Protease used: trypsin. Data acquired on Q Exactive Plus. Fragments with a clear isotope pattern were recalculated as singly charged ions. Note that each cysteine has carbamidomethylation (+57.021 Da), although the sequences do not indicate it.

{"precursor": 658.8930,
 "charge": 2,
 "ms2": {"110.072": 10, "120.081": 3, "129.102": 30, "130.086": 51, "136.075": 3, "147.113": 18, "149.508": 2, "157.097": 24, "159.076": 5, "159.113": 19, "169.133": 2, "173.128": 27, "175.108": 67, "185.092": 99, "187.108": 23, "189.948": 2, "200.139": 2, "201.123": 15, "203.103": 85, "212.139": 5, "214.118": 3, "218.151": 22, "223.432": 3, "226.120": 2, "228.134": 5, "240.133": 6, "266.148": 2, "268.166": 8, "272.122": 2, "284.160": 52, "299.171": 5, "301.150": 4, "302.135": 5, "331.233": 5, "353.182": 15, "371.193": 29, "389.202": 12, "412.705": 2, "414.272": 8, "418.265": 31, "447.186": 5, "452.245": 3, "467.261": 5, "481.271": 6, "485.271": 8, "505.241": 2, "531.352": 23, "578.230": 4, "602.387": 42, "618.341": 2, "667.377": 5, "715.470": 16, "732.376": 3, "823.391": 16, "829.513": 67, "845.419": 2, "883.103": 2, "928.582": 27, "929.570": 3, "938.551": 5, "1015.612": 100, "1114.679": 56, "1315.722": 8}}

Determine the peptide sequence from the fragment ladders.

The 2+ precursor at m/z 658.8930 corresponds to a neutral mass of 1315.771 Da.

With water plus a proton (19.018) as the starting point, the y ladder from the C-terminus reads:
y1 147.113: +128.095 = K
y2 218.151: +71.038 = A
y3 331.233: +113.082 = L/I
y4 418.265: +87.032 = S
y5 531.352: +113.087 = L/I
y6 602.387: +71.035 = A
y7 715.470: +113.083 = L/I
y8 829.513: +114.043 = N
y9 928.582: +99.069 = V
y10 1015.612: +87.030 = S
y11 1114.679: +99.067 = V
Taking the last y ion from MH+ leaves 202.10 = perhaps T + T

Stepping through the b ions from the N-terminus, beginning from a proton (1.007):
b2 203.103: +202.096 = a mass that would fit A + M, or T + T
b ion 389.202: +186.099 = a mass that would fit W, or S + V

Result: (202.096 Da)VSVNLALSLAK, incomplete where a mass is shown. Mass does not tell L from I, so L stands for either.

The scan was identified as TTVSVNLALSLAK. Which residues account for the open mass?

202.096: TT, 202.095 by calculation
Calculated mass 1315.771 Da; observed 1315.771 Da.

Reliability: 0.99
Peaks accounted for:
- 147.113: y1+
- 218.151: y2+
- 331.233: y3+
- 418.265: y4+
- 531.352: y5+
- 602.387: y6+
- 715.470: y7+
- 829.513: y8+
- 928.582: y9+
- 1015.612: y10+
- 1114.679: y11+
- 203.103: b2+
- 389.202: b4+
- 129.102: y1-H2O+
- 130.086: y1-NH3+
- 200.139: y2-H2O+
- 201.123: y2-NH3+
- 185.092: b2-H2O+
- 284.160: b3-H2O+
- 371.193: b4-H2O+
- 175.108: a2+
- 159.113: internal VS-CO
- 187.108: internal VS
- 214.118: internal VN
- 228.134: internal NL
- 299.171: internal NLA
- 301.150: internal SVN